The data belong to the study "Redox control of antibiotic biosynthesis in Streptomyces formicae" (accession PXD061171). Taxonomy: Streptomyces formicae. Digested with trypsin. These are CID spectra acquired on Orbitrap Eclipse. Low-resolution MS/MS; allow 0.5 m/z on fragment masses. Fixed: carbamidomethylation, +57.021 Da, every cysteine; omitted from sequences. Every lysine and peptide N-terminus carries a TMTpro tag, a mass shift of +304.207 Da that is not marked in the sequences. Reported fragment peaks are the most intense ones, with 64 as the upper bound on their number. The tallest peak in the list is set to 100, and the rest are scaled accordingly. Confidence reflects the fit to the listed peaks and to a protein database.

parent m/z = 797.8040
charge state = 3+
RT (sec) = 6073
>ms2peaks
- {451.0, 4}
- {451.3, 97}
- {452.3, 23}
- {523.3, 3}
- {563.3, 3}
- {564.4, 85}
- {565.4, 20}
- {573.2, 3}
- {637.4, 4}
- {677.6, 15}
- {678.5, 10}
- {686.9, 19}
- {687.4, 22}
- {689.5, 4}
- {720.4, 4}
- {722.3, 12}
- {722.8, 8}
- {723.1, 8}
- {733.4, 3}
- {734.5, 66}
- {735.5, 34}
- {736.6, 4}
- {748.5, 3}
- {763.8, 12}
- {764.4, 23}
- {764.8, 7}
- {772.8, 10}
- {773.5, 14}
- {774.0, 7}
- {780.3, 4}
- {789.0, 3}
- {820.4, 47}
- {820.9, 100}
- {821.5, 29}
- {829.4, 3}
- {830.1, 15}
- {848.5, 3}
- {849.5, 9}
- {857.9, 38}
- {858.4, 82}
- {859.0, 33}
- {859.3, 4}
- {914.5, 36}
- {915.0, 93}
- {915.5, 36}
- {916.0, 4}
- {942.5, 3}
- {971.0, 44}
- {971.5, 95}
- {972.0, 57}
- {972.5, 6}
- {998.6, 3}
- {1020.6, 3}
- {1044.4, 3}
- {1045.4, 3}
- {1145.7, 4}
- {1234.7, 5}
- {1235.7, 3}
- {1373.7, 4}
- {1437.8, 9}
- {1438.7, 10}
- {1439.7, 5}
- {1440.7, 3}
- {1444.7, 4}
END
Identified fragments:
451.3,y1
564.4,y2
677.6,y3
734.5,y4
1044.4,b7
1145.7,b8
637.4,b9 2+
686.9,b10 2+
772.8,b12 2+
858.4,b14 2+
915.0,b15 2+
971.5,b16 2+
763.8,b12-H2O 2+
820.4,b13-H2O 2+
722.3,b11 2+ or y11-H2O 2+
452.3,y1 M+1
565.4,y2 M+1
735.5,y4 M+1
Proposed peptide: GEPLDDLTQVATIGLIK
Match confidence: high, 90%
Alternative assignments: n/a
PTMs: only the fixed ones; Monoisotopic mass: 2390.3918 Da; Explained intensity: 54%; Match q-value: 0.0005